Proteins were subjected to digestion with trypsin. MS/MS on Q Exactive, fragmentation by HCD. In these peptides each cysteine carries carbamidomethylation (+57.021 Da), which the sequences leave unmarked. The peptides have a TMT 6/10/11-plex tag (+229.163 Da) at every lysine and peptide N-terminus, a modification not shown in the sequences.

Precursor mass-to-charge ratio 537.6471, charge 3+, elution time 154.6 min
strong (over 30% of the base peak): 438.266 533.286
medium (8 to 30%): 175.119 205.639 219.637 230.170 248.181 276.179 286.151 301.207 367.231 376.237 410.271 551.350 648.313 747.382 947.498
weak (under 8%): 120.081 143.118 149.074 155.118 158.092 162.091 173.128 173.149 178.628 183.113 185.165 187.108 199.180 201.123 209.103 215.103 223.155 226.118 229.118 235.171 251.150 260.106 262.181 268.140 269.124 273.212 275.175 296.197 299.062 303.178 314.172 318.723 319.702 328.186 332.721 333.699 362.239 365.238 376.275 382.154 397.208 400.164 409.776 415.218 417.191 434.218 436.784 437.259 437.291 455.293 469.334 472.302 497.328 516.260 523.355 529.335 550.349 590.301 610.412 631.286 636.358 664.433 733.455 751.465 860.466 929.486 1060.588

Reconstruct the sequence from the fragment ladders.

The precursor has m/z 537.6471 and charge 3+, which gives a neutral mass of 1609.919 Da.

The y-ion series, read from the C-terminus, with a start of 19.018 (water plus a proton):
y1 175.119: +156.101 = R
y2 303.178: +128.059 = Q
y3 434.218: +131.040 = M
y4 533.286: +99.068 = V
y5 648.313: +115.027 = D
y6 747.382: +99.069 = V
y7 860.466: +113.084 = L/I
y8 947.498: +87.032 = S
y9 1060.588: +113.090 = L/I
The gap from the last y ion to the whole peptide (MH+) is 550.34, which corresponds to a gap, left open

b series (read from the N-terminus; start 1.007, a proton):
b1 301.207: +300.200 = A with the terminal +229.16
b2 438.266: +137.059 = H
b3 551.350: +113.084 = L/I
b4 664.433: +113.083 = L/I
b5 751.465: +87.032 = S

So the match is AHLLSLVDVMQR, and its mass works out to 1609.918 Da. Note that the steps do not separate L from I.

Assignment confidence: confident
Matched peaks: y1-NH3+ 158.092 | internal LS-CO 173.128 | y1+ 175.119 | internal LS-H2O 183.113 | internal VD-CO 187.108 | internal LS 201.123 | internal VD 215.103 | b2++ 219.637 | internal HL-CO 223.155 | tag ion 230.170 | internal HL 251.150 | internal MQ 260.106 | a1+ 273.212 | b3++ 276.179 | y2-NH3+ 286.151 | b1+ 301.207 | y2+ 303.178 | internal VDV 314.172 | internal LVD 328.186 | b4++ 332.721 | b5-H2O++ 367.231 | b5++ 376.237 | a2+ 410.271 | internal SLVD 415.218 | y3-NH3+ 417.191 | y3+ 434.218 | b2+ 438.266 | y4-NH3+ 516.260 | a3+ 523.355 | y4+ 533.286 | b3+ 551.350 | y5-NH3+ 631.286 | y5+ 648.313 | b4+ 664.433 | b5-H2O+ 733.455 | y6+ 747.382 | b5+ 751.465 | y7+ 860.466 | y8-H2O+ 929.486 | y8+ 947.498 | y9+ 1060.588